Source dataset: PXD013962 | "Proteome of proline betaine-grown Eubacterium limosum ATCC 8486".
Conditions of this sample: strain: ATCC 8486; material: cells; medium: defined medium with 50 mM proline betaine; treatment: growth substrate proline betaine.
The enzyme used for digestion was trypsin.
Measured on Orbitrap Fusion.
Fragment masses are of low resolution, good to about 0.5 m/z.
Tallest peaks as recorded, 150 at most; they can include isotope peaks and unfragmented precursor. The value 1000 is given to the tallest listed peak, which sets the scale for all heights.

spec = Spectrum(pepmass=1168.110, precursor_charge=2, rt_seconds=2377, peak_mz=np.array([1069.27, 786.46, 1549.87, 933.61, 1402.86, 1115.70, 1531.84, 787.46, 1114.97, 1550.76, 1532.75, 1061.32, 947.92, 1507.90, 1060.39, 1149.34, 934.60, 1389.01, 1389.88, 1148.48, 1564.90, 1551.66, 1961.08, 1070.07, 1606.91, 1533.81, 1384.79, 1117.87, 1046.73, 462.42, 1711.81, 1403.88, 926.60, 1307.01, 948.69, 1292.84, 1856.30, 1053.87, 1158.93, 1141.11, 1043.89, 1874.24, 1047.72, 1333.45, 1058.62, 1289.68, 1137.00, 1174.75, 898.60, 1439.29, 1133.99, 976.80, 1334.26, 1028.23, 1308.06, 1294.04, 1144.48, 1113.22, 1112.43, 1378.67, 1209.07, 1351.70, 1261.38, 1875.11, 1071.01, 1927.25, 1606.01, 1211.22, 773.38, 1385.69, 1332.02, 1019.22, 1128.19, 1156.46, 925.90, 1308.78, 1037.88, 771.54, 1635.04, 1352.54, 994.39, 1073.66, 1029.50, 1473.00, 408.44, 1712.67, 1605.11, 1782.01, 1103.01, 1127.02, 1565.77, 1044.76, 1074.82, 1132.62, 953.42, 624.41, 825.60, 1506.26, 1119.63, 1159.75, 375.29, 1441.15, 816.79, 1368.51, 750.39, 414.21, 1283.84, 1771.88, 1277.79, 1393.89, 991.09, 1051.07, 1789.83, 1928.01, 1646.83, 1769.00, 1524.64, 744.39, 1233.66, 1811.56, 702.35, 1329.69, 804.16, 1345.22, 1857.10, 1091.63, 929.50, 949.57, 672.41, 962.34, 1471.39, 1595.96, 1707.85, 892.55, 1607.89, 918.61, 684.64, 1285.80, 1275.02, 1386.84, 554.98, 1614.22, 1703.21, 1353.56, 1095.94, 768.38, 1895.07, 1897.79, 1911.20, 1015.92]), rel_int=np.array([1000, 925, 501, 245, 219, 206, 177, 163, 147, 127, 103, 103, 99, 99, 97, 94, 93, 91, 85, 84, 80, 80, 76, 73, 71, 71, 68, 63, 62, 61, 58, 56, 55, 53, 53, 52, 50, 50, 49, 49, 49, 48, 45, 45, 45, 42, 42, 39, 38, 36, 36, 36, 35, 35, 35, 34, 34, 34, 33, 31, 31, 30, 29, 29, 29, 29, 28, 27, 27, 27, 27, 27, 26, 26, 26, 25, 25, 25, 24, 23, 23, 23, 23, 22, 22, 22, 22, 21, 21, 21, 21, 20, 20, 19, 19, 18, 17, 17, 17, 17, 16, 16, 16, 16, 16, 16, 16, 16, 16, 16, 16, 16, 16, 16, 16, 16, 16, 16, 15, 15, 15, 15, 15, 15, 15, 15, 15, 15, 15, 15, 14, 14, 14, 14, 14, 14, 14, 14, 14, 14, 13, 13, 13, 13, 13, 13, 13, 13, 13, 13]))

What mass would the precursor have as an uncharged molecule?
With 1.00728 as the proton mass, (m/z − 1.00728) × 2 = 2334.205 Da.

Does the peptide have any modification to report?
No, none.

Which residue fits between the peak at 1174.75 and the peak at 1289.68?
Observed difference: 114.93. Matching residue: aspartate (D). Residue mass: 115.03.

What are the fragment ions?
ion	m/z
y_7+	786.46
y_8+ +F	933.61
y_9+ +L	1046.73
y_11+ +MD	1292.84
y_13+ +NT	1507.90
y_14+ +G	1564.90
y_20++	1069.27
b_8+	771.54
b_12+	1174.75
b_13+ +D	1289.68
b_14+ +L	1402.86
b_15+ +F	1549.87
b_19+	1961.08
y_16-NH3+	1782.01
y_20-H2O++	1060.39
b_14-H2O+	1384.79
b_15-H2O+	1531.84
y_7+ M+1	787.46
y_8+ M+1	934.60
y_9+ M+1	1047.72
y_11+ M+1	1294.04
b_14+ M+1	1403.88
b_15-H2O+ M+1	1532.75
b_15+ M+1	1550.76
y_14+ M+1	1565.77

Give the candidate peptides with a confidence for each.
VVPLAGSFGNTMDLFPNLSSIR
Confidence: 99%

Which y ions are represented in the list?
y7, y8, y9, y11, y13, y14 and y20.

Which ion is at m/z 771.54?
The ion b_8+ gives the peak at m/z 771.54; it corresponds to the first 8 residues (VVPLAGSF), charge 1+.

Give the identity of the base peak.
The identity of the m/z 1069.27 peak is y_20++: the last 20 residues (PLAGSFGNTMDLFPNLSSIR), charge 2+.

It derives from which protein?
Sugar-binding domain-containing protein (B2M23_02815, A0AAC9QRF8), residues 138 to 159 (shared; other genes: 2).